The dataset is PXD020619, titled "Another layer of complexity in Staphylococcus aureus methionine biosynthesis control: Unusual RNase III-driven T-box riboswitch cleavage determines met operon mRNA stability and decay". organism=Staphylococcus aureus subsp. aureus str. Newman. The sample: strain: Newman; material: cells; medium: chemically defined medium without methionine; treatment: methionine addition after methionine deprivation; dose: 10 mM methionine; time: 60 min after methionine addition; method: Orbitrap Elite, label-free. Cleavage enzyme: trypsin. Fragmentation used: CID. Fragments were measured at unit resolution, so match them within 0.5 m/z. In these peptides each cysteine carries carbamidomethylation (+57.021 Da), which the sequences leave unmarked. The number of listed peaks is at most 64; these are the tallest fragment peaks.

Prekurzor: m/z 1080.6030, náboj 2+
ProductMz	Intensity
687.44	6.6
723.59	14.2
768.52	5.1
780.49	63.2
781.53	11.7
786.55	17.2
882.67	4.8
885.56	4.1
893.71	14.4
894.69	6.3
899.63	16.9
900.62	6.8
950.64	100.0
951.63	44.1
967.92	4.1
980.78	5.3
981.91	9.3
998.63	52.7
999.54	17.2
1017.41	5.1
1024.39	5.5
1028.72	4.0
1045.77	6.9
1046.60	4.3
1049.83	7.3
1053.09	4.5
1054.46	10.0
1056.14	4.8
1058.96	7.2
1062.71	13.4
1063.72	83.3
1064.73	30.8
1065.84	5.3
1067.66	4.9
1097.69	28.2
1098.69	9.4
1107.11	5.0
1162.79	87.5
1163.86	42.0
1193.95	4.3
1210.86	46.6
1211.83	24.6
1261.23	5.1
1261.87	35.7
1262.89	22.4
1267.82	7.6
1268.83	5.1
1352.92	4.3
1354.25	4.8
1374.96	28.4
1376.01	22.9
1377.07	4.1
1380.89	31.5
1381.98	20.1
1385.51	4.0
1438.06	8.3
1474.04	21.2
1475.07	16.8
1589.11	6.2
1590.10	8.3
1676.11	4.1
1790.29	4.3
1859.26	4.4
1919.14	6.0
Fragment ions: 723.59: y7 | 780.49: y8 +G | 893.71: y9 +I | 950.64: y10 +G | 1063.72: y11 +I | 1162.79: y12 +V | 1261.87: y13 +V | 1374.96: y14 +L | 1474.04: y15 +V | 1589.11: y16 +D | 1676.11: y17 +S | 1919.14: y19 +EN | 1024.39: y20(2+) +K | 687.44: b6 | 786.55: b7 +V | 899.63: b8 +L | 998.63: b9 +V | 1097.69: b10 +V | 1210.86: b11 +I | 1267.82: b12 +G | 1380.89: b13 +I | 1438.06: b14 +G | 1045.77: y11-H2O | 768.52: b7-H2O | 882.67: b8-NH3 | 980.78: b9-H2O | 1193.95: b11-NH3 | 1352.92: a13 | 781.53: y8+i | 894.69: y9+i | 900.62: b8+i | 951.63: y10+i | 999.54: b9+i | 1046.60: y11-H2O+i | 1064.73: y11+i | 1098.69: b10+i | 1163.86: y12+i | 1211.83: b11+i | 1262.89: y13+i | 1268.83: b12+i | 1376.01: y14+i | 1381.98: b13+i | 1475.07: y15+i
Suggested sequence: IKENSDVLVVIGIGGSYLGAR
ID confidence: 0.99
Could also be: none found
Mods: none | Chemical formula: C96H162N26O30 | Calculated monoisotopic mass: 2159.1950 Da | Matched intensity: 89% | Cleavages seen: 13 of 20 | Source protein: Glucose-6-phosphate isomerase (pgi, A6QFH3) | Position in protein: 69-89 | Precursor neutral mass: 2159.191 Da | Residues whose order the peaks leave open: E3-N4, G15-R21